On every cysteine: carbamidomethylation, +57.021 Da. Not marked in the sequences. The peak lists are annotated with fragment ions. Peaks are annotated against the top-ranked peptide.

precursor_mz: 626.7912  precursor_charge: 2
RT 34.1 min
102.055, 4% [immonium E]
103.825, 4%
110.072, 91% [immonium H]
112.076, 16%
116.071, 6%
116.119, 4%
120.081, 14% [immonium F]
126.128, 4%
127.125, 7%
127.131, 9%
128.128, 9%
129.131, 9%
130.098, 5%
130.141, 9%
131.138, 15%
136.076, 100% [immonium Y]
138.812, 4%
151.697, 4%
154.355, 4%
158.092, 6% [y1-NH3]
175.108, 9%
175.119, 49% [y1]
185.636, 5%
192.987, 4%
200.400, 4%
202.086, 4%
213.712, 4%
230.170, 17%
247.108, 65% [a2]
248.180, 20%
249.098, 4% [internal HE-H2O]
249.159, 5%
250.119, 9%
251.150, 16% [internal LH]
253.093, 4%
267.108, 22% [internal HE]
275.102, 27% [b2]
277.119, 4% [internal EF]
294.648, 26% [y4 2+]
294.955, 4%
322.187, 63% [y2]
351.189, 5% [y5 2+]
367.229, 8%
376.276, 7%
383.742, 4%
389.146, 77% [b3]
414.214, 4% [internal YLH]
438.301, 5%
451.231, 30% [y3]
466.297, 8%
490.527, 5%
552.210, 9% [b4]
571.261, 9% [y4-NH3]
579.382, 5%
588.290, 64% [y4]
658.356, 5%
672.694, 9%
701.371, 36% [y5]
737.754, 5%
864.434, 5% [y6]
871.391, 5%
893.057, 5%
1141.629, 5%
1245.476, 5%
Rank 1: (-17.03)-QYNYLHEFR
Match probability: 99%
Competing matches: none
Modified residues: cyclisation to pyroglutamate on the N-terminus
Molecular formula: C59H77N15O16
Protein: Cyclin-dependent kinase inhibitor 3 (CDKN3, Q16667)
Position in protein: 185-193
Taxon: Homo sapiens
Observed mass: 1251.568 Da

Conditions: Source organism: Homo sapiens. Recorded for this sample: strain: U1810; material: lung cancer cell line cells; time: 32 h after transfection; method: TMT-10plex, HiRIEF, Q Exactive. For digestion, trypsin was used. Fragmentation = HCD.